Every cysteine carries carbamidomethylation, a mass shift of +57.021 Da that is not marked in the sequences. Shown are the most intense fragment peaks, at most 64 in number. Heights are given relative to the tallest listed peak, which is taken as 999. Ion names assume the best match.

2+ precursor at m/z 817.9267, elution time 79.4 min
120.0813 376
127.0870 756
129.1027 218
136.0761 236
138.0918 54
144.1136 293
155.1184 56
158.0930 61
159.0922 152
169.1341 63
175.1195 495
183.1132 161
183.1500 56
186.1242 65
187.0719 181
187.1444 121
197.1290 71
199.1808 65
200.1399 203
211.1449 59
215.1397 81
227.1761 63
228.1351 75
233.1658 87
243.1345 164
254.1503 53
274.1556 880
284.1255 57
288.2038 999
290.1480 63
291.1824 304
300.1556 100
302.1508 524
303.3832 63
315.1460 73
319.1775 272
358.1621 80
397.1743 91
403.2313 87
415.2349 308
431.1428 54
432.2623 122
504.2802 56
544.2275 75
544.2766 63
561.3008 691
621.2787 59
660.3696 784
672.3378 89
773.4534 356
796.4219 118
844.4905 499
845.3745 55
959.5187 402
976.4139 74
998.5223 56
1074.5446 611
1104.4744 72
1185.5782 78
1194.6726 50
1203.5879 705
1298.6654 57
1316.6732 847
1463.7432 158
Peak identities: y2 = 288.2038; y12 = 1316.6732; y6 = 660.3696; y11 = 1203.5879; b4 = 561.3008; b9 = 1074.5446; b2-NH3 = 302.1508; y8 = 844.4905; y1 = 175.1195; y9 = 959.5187; immonium F = 120.0813; y7 = 773.4534; b3-NH3 = 415.2349; a2 = 291.1824; a1 = 144.1136; b2 = 319.1775; int DA = 187.0719; int LE = 243.1345; y13 = 1463.7432; b3 = 432.2623; int DAI = 300.1556; y3 = 403.2313; int LE-CO = 215.1397; int LED = 358.1621; y11-H2O = 1185.5782; b4-NH3 = 544.2766; y1-NH3 = 158.0930; y12-H2O = 1298.6654; y4 = 504.2802; b7-NH3 = 845.3745; int EDDA = 431.1428
Call: K(carb)FLEDDAIVGTDIR [0.65] or (carb)-KFLEDDAIVGTDIR [0.25]

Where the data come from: Sampled organism(s): Methanococcus maripaludis. Sample details: strain: JJ (DSM 2067); genome: CP026606; material: cells; medium: McSe medium. Enzyme used for proteolysis: trypsin. Acquisition details: instrument Q Exactive, fragmentation HCD.